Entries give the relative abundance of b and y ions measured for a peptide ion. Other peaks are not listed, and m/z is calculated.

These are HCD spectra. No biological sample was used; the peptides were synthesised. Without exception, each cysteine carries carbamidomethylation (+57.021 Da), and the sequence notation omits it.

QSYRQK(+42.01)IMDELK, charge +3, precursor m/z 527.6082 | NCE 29
147.11	31	y_1
216.10	4	b_2
260.20	43	y_2
318.16	5	y_5++
389.24	15	y_3
417.22	6	b_6++
459.75	5	y_7++
473.76	1	b_7++
504.27	28	y_4
535.26	6	b_4
596.79	2	b_9++
601.83	20	y_9++
635.31	99	y_5
663.32	100	b_5
683.36	46	y_10++
717.86	5	b_11++
726.88	48	y_11++
748.39	42	y_6
833.43	4	b_6
918.50	8	y_7
1046.56	2	y_8

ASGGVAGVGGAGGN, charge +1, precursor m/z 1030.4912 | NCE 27
190.08	2	y_2
247.10	7	y_3
273.12	6	b_4
318.14	8	y_4
372.19	27	b_5
375.16	14	y_5
432.18	70	y_6
443.22	18	b_6
500.25	50	b_7
531.25	36	y_7
588.27	100	y_8
599.31	92	b_8
656.34	27	b_9
659.31	80	y_9
713.36	25	b_10
758.38	9	y_10
784.39	44	b_11
815.40	7	y_11
841.42	15	b_12
872.42	17	y_12
898.44	16	b_13
959.45	3	y_13

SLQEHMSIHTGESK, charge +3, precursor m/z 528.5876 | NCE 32
147.11	27	y_1
201.12	64	b_2
234.14	100	y_2
329.18	16	b_3
329.66	33	y_6++
363.19	4	y_3
386.20	4	y_7++
420.21	31	y_4
429.72	7	y_8++
458.22	6	b_4
495.24	19	y_9++
521.26	81	y_5
532.25	16	b_9++
563.77	86	y_10++
582.78	7	b_10++
595.28	11	b_5
611.29	10	b_11++
628.29	39	y_11++
658.32	46	y_6
675.81	31	b_12++
692.32	43	y_12++
719.33	6	b_13++
726.32	14	b_6
748.86	7	y_13++
771.40	11	y_7
813.36	17	b_7
858.43	37	y_8
926.44	10	b_8
989.47	33	y_9
1063.50	1	b_9
1126.53	10	y_10

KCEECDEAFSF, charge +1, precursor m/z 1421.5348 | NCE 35
253.12	4	y_2
289.13	33	b_2
418.18	27	b_3
547.22	37	b_4
707.25	40	b_5
822.28	100	b_6
875.32	5	y_7
951.32	53	b_7
1004.37	20	y_8
1022.36	71	b_8
1133.41	2	y_9
1169.42	43	b_9
1256.46	16	b_10

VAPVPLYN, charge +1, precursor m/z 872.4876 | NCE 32
133.06	2	y_1
171.11	2	b_2
268.17	24	b_3
296.12	45	y_2
367.23	5	b_4
409.21	6	y_3
464.29	2	b_5
506.26	100	y_4
605.33	2	y_5
702.38	9	y_6

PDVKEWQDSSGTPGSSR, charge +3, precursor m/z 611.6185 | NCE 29
175.12	3	y_1
213.09	16	b_2
252.13	39	y_5++
262.15	1	y_2
302.66	3	y_6++
312.16	7	b_3
349.18	2	y_3
378.19	2	b_6++
406.20	11	y_4
440.25	3	b_4
442.22	5	b_7++
499.73	16	b_8++
503.26	100	y_5
543.25	7	b_9++
569.29	5	b_5
586.76	2	b_10++
604.30	9	y_6
615.28	3	b_11++
661.33	32	y_7
665.80	3	b_12++
748.36	26	y_8
755.37	5	b_6
761.35	5	y_14++
810.88	6	y_15++
835.39	17	y_9
868.40	6	y_16++
883.43	4	b_7
950.42	16	y_10
998.46	4	b_8
1078.48	2	y_11
1085.49	2	b_9
1229.54	3	b_11
1264.56	2	y_12
1330.59	3	b_12

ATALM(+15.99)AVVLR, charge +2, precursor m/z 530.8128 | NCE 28
173.09	23	b_2
175.12	14	y_1
244.13	22	b_3
288.20	16	y_2
352.71	21	y_6++
357.21	10	b_4
387.27	32	y_3
409.25	39	y_7++
444.77	23	y_8++
486.34	29	y_4
495.29	14	y_9++
504.25	7	b_5
557.38	77	y_5
575.29	6	b_6
674.35	3	b_7
704.41	100	y_6
773.42	1	b_8
817.50	37	y_7
888.53	40	y_8
989.58	1	y_9

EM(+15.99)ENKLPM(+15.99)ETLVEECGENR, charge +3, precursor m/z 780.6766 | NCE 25
175.12	3	y_1
277.09	6	b_2
289.16	8	y_2
318.13	2	y_5++
406.13	2	b_3
418.20	4	y_3
475.23	19	y_4
496.71	6	y_8++
503.22	3	b_8++
553.25	3	y_9++
567.74	5	b_9++
618.27	19	b_10++
635.26	29	y_5
648.27	5	b_5
674.81	9	b_11++
724.34	4	b_12++
761.35	19	b_6
764.30	43	y_6
788.87	2	b_13++
790.34	17	y_13++
846.88	2	y_14++
858.40	1	b_7
893.34	100	y_7
910.93	2	y_15++
967.95	2	y_16++
992.41	81	y_8
1005.44	2	b_8
1032.47	8	y_17++
1105.49	27	y_9
1134.48	1	b_9
1206.54	9	y_10
1235.53	3	b_10
1335.58	5	y_11
1348.61	3	b_11
1447.68	2	b_12
1579.67	2	y_13

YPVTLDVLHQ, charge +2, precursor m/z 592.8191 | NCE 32
147.08	15	y_1
261.12	47	b_2
284.14	67	y_2
360.19	11	b_3
397.22	18	y_3
413.23	1	y_7++
461.24	6	b_4
496.29	12	y_4
511.29	52	y_9++
519.78	5	b_9++
611.31	25	y_5
689.35	7	b_6
724.40	26	y_6
788.42	5	b_7
825.45	100	y_7
901.50	3	b_8
924.51	44	y_8
1021.57	13	y_9
1038.56	1	b_9

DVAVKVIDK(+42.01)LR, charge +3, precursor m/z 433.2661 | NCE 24
175.12	2	y_1
215.10	18	b_2
286.14	3	b_3
288.20	2	y_2
457.30	33	y_7++
458.31	10	y_3
506.83	13	y_8++
542.35	100	y_9++
573.34	12	y_4
612.37	2	b_6
686.42	23	y_5
785.49	23	y_6
913.58	5	y_7

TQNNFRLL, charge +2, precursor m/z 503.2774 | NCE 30
132.10	3	y_1
230.11	40	b_2
245.19	4	y_2
344.16	2	b_3
381.19	5	b_6++
401.29	10	y_3
437.73	2	b_7++
452.75	4	y_7++
548.36	12	y_4
662.40	18	y_5
761.37	3	b_6
776.44	100	y_6
874.45	1	b_7
904.50	3	y_7

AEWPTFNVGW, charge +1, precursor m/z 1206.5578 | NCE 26
262.12	3	y_2
361.19	7	y_3
387.17	7	b_3
475.23	3	y_4
484.22	5	b_4
585.27	5	b_5
622.30	7	y_5
732.34	21	b_6
820.40	100	y_7
846.38	21	b_7
945.45	74	b_8
1002.47	13	b_9
1006.48	51	y_8